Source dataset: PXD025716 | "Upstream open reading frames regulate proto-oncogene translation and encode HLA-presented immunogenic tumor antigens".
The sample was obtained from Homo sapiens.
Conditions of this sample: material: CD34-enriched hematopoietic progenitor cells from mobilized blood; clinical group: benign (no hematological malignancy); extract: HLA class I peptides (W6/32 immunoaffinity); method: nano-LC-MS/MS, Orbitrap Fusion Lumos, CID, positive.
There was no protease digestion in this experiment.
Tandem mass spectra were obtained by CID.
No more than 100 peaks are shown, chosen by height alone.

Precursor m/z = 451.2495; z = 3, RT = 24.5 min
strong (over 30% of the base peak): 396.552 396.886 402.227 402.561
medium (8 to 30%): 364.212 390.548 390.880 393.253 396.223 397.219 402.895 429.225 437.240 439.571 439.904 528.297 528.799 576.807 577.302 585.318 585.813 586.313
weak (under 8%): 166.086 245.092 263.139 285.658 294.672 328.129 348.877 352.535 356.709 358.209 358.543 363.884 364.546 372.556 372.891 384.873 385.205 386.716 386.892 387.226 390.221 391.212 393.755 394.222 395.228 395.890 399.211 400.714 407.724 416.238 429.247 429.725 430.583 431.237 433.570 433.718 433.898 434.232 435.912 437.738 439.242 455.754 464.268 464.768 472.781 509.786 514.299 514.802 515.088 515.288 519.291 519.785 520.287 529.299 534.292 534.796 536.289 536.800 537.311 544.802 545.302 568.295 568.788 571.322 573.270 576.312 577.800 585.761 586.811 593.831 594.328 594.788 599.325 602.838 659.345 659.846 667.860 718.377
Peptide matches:
1) QRFRSRLQNF | 90%
PTMs: none | Chemical formula: C59H94N22O15 | Intensity explained: 11% | Organism: Homo sapiens | Stretches of unproven order: Q1-R2, F3-R4, S5-R6, Q8-N9
Fragment matches: 166.086 is y1, 294.672 is b4²⁺, 407.724 is b6-NH3²⁺, 416.238 is b6²⁺, 464.268 is b7-NH3²⁺, 464.768 is b7-NH3²⁺ M+1, 472.781 is b7²⁺, 528.297 is b8-NH3²⁺, 528.799 is b8-NH3²⁺ M+1, 529.299 is b8-NH3²⁺ M+2, 534.292 is y8²⁺, 534.796 is y8²⁺ M+1, 585.318 is b9-NH3²⁺, 593.831 is b9²⁺, 594.328 is b9²⁺ M+1